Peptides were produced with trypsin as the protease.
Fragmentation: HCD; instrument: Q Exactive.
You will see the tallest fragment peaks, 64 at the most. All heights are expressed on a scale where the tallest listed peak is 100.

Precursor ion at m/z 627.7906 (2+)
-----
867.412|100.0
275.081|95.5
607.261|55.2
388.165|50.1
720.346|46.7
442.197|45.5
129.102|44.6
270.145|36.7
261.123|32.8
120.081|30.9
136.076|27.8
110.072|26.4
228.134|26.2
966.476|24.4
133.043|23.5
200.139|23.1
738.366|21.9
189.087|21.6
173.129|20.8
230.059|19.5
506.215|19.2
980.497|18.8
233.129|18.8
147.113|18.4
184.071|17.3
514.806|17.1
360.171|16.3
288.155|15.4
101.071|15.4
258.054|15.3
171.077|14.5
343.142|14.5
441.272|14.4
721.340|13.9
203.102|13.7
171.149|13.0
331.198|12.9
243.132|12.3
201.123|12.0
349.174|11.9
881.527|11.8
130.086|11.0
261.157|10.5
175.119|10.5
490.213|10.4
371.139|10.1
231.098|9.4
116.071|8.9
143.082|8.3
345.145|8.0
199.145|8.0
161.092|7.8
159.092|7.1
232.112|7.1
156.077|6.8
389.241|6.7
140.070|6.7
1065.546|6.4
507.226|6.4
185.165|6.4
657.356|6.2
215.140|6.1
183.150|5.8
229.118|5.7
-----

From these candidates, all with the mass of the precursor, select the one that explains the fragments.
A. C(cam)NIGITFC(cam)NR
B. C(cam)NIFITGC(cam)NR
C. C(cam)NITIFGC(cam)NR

The answer is C(cam)NIFITGC(cam)NR, option B. Matched b and y ions by option: 5 for A, 8 for B and 6 for C.

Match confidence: 0.99
Fragment annotation: 120.081: immonium F; 133.043: a1; 175.119: y1; 258.054: b2-NH3; 275.081: b2; 360.171: a3; 371.139: b3-NH3; 388.165: b3; 506.215: y4; 607.261: y5; 720.346: y6; 867.412: y7; 980.497: y8